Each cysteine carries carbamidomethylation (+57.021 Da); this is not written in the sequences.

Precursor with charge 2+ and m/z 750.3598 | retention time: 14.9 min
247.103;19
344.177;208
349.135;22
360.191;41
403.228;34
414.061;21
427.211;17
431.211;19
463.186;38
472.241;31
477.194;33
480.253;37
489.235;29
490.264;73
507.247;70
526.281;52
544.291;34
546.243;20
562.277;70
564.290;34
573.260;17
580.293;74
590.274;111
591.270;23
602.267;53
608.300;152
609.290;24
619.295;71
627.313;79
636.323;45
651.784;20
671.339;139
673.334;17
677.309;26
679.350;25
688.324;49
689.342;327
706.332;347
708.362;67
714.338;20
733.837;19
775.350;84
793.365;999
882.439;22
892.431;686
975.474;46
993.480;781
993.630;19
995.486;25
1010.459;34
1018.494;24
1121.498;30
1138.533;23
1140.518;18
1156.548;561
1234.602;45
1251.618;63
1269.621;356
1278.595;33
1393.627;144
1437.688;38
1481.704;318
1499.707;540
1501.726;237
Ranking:
#1 TELYTVSSESQQK (99%)
Chemical formula: C63H102N16O26
Matched intensity: 75%
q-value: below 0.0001
Protein match: Peptidase A1 domain-containing protein (PDIGIT_LOCUS2820, A0A9W4U7X2)
Protein positions: 296-308
Residues the ladder does not order: T1-E2, Q11-K13
Fragment annotation:
247.103;19 = unknown
344.177;208 = b3
349.135;22 = unknown
360.191;41 = unknown
403.228;34 = y3
414.061;21 = unknown
427.211;17 = unknown
431.211;19 = unknown
463.186;38 = unknown
472.241;31 = unknown
477.194;33 = unknown
480.253;37 = unknown
489.235;29 = b4-H2O
490.264;73 = y4
507.247;70 = b4
526.281;52 = unknown
544.291;34 = unknown
546.243;20 = unknown
562.277;70 = unknown
564.290;34 = unknown
573.260;17 = unknown
580.293;74 = a5
590.274;111 = b5-H2O
591.270;23 = unknown
602.267;53 = y5-NH3
608.300;152 = b5
609.290;24 = unknown
619.295;71 = y5
627.313;79 = unknown
636.323;45 = unknown
651.784;20 = unknown
671.339;139 = unknown
673.334;17 = unknown
677.309;26 = unknown
679.350;25 = unknown
688.324;49 = y6-H2O
689.342;327 = b6-H2O
706.332;347 = y6
708.362;67 = unknown
714.338;20 = unknown
733.837;19 = unknown
775.350;84 = y7-H2O
793.365;999 = y7
882.439;22 = unknown
892.431;686 = y8
975.474;46 = y9-H2O
993.480;781 = y9
993.630;19 = unknown
995.486;25 = unknown
1010.459;34 = b9
1018.494;24 = unknown
1121.498;30 = unknown
1138.533;23 = y10-H2O
1140.518;18 = unknown
1156.548;561 = y10
1234.602;45 = unknown
1251.618;63 = y11-H2O
1269.621;356 = y11
1278.595;33 = unknown
1393.627;144 = unknown
1437.688;38 = unknown
1481.704;318 = unknown
1499.707;540 = precursor
1501.726;237 = unknown

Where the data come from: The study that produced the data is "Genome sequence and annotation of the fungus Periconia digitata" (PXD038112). Taxonomy: Periconia digitata. Conditions of this sample: strain: Y3 (CNCM I-4278); material: mycelium. The sample was digested using trypsin. Which instrument? timsTOF Pro.